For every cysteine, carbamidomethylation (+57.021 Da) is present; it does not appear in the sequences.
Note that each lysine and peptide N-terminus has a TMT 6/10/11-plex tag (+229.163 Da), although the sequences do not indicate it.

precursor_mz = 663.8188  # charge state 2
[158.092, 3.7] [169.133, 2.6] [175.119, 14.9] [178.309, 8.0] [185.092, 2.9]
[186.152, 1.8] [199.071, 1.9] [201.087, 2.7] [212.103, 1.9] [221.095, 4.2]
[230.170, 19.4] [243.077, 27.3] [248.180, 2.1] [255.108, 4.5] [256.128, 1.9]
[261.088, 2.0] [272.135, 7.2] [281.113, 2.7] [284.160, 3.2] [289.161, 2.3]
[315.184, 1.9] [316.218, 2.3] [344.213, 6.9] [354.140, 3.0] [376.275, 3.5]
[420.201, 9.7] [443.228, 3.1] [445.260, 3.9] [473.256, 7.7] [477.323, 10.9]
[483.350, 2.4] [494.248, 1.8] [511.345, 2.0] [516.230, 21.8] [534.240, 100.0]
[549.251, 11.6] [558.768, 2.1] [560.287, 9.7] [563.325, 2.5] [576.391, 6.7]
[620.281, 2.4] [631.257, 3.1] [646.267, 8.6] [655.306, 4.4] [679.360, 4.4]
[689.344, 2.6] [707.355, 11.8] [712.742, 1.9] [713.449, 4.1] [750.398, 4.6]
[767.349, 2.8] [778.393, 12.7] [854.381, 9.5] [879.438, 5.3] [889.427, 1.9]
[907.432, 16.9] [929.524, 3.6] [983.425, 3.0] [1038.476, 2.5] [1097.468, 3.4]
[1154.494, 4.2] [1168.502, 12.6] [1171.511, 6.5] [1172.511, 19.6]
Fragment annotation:
y1: 175.12
y2: 289.16
y3: 420.20
y5: 620.28
y6: 767.35
y7: 854.38
y8: 983.43
b1: 344.21
b2: 473.26
b3: 560.29
b4: 707.36
b5: 778.39
b6: 907.43
b7: 1038.48
y1-NH3: 158.09
y2-NH3: 272.14
b4-H2O: 689.34
b6-H2O: 889.43
a1: 316.22
a2: 445.26
a4: 679.36
a5: 750.40
a6: 879.44
parent-NH3²⁺: 655.31
whole tag: 230.17
Rank 1: NESFAEMNR
Confidence in the match: 0.99
PTMs: only the fixed ones
Chemical formula: C52[13C]4H88N15[15N]O19S
Precursor error: -0.5 ppm
Bonds covered: 8 of 8
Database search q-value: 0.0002
Protein: Cytochrome c oxidase subunit 4 isoform 1, mitochondrial (Cox4i1, P19783)
Termini: one end was not made by the enzyme

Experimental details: The specimen is from Mus musculus. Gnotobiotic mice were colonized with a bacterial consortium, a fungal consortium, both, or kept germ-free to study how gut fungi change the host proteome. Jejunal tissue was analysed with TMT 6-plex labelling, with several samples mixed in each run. Conditions of this sample: material: jejunal tissue. For digestion, trypsin was used. Instrument: Orbitrap Fusion Lumos (fragmentation by HCD).